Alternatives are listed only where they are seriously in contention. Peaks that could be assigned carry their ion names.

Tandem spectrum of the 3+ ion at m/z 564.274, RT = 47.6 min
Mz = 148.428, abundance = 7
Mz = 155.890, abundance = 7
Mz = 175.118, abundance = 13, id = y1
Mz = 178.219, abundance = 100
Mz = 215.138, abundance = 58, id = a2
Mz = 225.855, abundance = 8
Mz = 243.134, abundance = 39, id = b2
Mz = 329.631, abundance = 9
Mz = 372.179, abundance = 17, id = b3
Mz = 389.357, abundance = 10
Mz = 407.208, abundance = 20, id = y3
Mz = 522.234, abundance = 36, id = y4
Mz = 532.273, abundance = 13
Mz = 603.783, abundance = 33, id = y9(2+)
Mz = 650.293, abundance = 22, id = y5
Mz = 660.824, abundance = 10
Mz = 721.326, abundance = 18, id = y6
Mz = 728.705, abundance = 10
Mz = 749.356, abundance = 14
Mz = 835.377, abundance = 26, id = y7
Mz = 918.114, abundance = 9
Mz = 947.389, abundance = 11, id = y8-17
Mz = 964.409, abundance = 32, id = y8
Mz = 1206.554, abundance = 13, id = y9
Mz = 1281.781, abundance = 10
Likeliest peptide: LEEIK[GG]ENAQDTMR - confident
Chemical formula: C68H115N21O27S; Monoisotopic mass: 1689.7992 Da; Matched intensity: 62%; Backbone bonds with an ion: 10 of 12; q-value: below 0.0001; From protein: Torsin-1A-interacting protein 2 (TOR1AIP2, Q8NFQ8); Location: 196-208; Species: Homo sapiens; Observed mass: 1689.800 Da; Residues the ladder does not order: L1-E2, T11-M12

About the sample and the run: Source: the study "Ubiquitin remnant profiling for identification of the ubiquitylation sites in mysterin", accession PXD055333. The analysed material came from Homo sapiens. Conditions of this sample: strain: HEK293T; material: cells; genotype: mysterin RING finger mutant (H4014N) overexpression; extract: K-ε-GG ubiquitin remnant peptide enrichment. The proteins had been digested by trypsin. Acquisition: HCD on Orbitrap Fusion Lumos.